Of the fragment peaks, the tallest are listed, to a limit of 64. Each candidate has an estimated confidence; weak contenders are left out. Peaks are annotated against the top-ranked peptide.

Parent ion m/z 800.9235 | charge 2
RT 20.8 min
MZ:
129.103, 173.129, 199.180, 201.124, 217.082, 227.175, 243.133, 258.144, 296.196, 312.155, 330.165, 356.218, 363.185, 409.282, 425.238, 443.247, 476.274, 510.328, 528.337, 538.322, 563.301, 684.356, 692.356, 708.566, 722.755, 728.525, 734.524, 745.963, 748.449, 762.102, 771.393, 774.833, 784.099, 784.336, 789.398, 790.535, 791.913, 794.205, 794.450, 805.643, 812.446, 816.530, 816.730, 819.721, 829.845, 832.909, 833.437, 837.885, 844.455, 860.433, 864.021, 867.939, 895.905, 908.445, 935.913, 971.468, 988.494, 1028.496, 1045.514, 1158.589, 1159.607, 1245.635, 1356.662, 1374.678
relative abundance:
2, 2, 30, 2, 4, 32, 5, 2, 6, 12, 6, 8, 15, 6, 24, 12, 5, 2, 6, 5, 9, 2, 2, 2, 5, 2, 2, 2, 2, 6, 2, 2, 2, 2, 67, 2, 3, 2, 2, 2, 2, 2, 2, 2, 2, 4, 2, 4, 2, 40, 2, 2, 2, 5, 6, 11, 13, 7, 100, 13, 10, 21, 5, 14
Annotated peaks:
mz,ion
129.10,y1-H2O
173.13,SI-CO internal
199.18,a2
201.12,SI internal
217.08,Q[+0.9840]S internal
227.18,b2
243.13,LQ[+0.9840] internal
258.14,y2-H2O
312.16,LQ[+0.9840]S-H2O internal
330.17,LQ[+0.9840]S internal
356.22,b3
363.19,y3
425.24,b4-H2O
443.25,b4
476.27,y4
538.32,b5-H2O
563.30,y5
692.36,y6
771.39,y7-H2O
789.40,y7
791.91,prec-H2O^2+
794.45,b8-H2O
812.45,b8
860.43,y8
971.47,y9-NH3
988.49,y9
1028.50,y10-NH3
1045.51,y10
1158.59,y11
1245.64,y12
1356.66,y13-H2O
1374.68,y13
Possible identities:
- LLQ[+0.9840]SIGQAPESISEK (prob. 99%)
Mods: deamidation on Q3 | Chemical formula: C69H117N17O26 | Theoretical neutral mass: 1599.8356 Da | Precursor error: -1.9 ppm | Protein: NEDD8-activating enzyme E1 regulatory subunit (NAE1, Q13564)

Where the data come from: Sample: Homo sapiens. The sample: run type: fraction series; strain: HEK293; material: cells; fraction: 10. Proteolysis was carried out with trypsin. Frag. method: HCD.